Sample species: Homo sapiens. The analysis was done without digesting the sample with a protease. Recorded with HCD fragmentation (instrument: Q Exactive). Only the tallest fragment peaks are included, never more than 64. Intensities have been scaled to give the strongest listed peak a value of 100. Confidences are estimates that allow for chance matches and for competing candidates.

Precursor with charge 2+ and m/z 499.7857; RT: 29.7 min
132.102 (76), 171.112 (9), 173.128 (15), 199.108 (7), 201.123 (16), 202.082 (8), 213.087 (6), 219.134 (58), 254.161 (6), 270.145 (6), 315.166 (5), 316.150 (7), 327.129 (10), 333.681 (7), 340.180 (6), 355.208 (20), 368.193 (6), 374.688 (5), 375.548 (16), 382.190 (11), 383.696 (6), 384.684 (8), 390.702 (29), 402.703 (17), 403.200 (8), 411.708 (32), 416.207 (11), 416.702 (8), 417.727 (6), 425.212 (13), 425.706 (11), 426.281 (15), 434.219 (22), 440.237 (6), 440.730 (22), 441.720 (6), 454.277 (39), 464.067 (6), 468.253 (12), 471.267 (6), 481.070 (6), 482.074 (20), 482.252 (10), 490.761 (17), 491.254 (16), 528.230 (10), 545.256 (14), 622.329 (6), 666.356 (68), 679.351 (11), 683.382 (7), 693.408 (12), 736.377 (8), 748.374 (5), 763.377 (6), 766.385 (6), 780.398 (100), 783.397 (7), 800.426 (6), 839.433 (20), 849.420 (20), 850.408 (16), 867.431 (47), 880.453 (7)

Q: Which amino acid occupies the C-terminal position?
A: Leucine or isoleucine [L/I].

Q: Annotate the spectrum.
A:
* 132.102 = y(1)
* 201.123 = y(2)-H2O
* 219.134 = y(2)
* 254.161 = b(2)
* 434.219 = y(4)
* 693.408 = b(6)

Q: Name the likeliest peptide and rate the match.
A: RPPITQSSL (highly likely, 95%)
Probably mixed in: TPRVPDNSL [z=2] - b(2) 199.108, b(3) 355.208, b(4) 454.277, y(5) 545.256, b(6) 666.356, b(7) 780.398, y(7) 800.426, b(8) 867.431